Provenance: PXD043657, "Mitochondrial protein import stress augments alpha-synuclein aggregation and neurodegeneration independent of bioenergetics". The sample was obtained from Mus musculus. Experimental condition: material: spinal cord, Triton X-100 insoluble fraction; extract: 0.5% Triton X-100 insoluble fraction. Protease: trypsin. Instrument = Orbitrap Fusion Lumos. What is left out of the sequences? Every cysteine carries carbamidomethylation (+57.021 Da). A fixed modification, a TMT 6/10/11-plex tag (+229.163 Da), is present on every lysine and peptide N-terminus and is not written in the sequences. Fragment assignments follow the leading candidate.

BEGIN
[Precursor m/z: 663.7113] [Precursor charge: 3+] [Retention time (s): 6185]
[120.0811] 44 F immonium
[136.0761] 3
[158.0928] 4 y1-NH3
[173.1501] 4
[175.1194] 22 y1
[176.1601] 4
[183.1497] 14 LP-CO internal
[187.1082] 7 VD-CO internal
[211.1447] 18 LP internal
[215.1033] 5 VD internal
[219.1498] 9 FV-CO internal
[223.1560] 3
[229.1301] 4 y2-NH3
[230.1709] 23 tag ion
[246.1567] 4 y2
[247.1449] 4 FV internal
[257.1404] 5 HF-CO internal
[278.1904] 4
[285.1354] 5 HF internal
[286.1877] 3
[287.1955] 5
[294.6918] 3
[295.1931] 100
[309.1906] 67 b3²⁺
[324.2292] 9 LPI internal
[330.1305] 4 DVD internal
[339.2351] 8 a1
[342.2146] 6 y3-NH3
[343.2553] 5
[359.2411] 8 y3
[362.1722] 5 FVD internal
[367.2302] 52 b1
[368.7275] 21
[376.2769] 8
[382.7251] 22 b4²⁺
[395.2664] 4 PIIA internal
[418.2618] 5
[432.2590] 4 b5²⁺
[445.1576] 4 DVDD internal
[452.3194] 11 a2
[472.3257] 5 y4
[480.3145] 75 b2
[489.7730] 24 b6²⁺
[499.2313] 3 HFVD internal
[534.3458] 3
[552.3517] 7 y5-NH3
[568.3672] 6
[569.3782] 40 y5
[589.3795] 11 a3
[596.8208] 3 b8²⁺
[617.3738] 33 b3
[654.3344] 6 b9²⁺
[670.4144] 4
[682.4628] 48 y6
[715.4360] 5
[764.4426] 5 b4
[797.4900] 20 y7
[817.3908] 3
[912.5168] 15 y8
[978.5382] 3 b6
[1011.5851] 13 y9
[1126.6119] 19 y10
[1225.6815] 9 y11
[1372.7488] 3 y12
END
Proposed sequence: HLHFVDVDDLPIIAR (confident)
Matched intensity: 79%
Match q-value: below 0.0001
From protein: von Willebrand factor A domain-containing protein 1 (Vwa1, Q8R2Z5)
Position in protein: 189-203
Protein's organism: Mus musculus
Residues whose order the peaks leave open: none